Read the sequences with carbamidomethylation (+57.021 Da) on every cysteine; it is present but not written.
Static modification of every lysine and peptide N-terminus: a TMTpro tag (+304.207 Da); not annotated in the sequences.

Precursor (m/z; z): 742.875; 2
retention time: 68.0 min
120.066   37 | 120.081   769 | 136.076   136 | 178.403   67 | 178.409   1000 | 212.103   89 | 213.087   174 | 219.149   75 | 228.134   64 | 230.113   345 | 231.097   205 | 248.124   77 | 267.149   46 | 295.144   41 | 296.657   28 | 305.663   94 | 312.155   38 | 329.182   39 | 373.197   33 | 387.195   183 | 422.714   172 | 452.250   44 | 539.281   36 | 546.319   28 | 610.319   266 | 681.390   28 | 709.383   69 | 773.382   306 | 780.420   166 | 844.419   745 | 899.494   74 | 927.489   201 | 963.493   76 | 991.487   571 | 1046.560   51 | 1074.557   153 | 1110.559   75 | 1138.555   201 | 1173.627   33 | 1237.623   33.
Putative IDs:
1. M[Oxidation]SAYAFFVQT [0.99]
Modified residues: oxidation on M1
Formula: C63[13C]7H102N12[15N]2O19S
Monoisotopic mass: 1483.7342 Da
Cleavages seen: 9 of 9
Taxon: Homo sapiens
Precursor neutral mass: 1483.735 Da
Cleavage: one end was not made by the enzyme
Order not fixed by the main ion series: none
Fragment ions: y1 = 120.066, F immonium = 120.081, Y immonium = 136.076, VQ internal = 228.134, y2-18 = 230.113, y2-17 = 231.097, y2 = 248.124, FF-28 internal = 267.149, FF internal = 295.144, y3-18 = 329.182, b1 = 452.250, b2 = 539.281, b3-64 = 546.319, b3 = 610.319, b4-64 = 709.383, b4 = 773.382, b5-64 = 780.420, b5 = 844.419, b6-64 = 927.489, a6 = 963.493, b6 = 991.487, b7-64 = 1074.557, a7 = 1110.559, b7 = 1138.555, b8-64 = 1173.627, b8 = 1237.623

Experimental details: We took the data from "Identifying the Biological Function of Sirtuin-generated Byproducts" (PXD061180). Source species: Homo sapiens. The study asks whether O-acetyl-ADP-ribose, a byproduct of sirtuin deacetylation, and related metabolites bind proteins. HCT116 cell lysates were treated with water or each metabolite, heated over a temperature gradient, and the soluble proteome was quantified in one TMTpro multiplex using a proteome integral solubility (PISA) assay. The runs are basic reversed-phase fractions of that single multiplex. Recorded for this sample: strain: HCT116; material: cell lysate; extract: soluble fraction after 48-58 °C heat gradient; multiplexed treatments: water control, O-acetyl-ADP-ribose, ADP-ribose, nicotinamide, NAD, AMP (1 mM each). Digested with trypsin. Spectra from Orbitrap Fusion Lumos, fragmentation method HCD.